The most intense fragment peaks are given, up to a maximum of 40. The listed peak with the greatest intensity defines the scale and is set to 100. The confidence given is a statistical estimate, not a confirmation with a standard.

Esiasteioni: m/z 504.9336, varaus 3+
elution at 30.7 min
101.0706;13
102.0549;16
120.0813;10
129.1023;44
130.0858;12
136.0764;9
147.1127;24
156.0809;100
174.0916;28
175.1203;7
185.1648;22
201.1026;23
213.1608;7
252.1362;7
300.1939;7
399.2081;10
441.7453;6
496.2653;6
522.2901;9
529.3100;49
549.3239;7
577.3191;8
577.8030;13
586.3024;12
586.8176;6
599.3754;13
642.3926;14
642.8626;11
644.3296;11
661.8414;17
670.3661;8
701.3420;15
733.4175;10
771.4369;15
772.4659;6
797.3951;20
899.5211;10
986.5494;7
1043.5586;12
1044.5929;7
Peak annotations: y4+ 529.3100, y1-H2O+ 129.1023, y1+ 147.1127, a1+ 201.1026, imm E 102.0549, y6+ 771.4369, y5+ 642.3926, imm Q 101.0706, y10++ 586.3024, y1-NH3+ 130.0858
Proposed peptide: [Acetyl]-WLQGSQELPREK [0.99]
Modifications: acetylation on the N-terminus | Elemental formula: C67H105N19O21 | Theoretical neutral mass: 1511.7732 Da | Bonds covered: 5 of 11

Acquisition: Organism of origin: Homo sapiens. The proteins were cleaved with trypsin. How were the ions fragmented? By HCD.